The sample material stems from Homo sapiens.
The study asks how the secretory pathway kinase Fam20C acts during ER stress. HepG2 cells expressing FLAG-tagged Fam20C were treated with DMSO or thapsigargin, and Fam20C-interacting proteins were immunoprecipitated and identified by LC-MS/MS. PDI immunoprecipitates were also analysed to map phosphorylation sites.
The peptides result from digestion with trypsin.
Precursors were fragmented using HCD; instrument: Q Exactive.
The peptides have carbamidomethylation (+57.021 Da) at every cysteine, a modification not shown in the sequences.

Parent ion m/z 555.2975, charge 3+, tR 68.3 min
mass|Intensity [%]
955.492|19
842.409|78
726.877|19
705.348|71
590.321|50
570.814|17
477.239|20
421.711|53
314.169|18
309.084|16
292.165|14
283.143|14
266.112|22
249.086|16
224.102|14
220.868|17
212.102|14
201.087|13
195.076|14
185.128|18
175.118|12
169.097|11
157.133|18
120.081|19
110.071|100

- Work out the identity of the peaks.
  175.118 = y1 +R, 477.239 = y4 +SSQ, 590.321 = y5 +L, 705.348 = y6 +D, 842.409 = y7 +H, 421.711 = y7^2+, 955.492 = y8 +L, 212.102 = b2 +NP, 195.076 = b2-NH3, 266.112 = b3-NH3, 157.133 = int(AI-CO), 169.097 = int(PA), 185.128 = int(AI), 201.087 = int(EA), 314.169 = int(AIE), 110.071 = imm(H)

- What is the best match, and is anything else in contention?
  NPAIEALLHDLSSQR
How sure: firm, 99%

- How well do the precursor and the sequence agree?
  Theoretical m/z = 555.2969, thus error = +1.0 ppm.

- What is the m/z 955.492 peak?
  At m/z 955.492: y8, corresponding to the last 8 residues (LHDLSSQR), charge 1+.

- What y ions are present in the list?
  y1, y4, y5, y6, y7 and y8.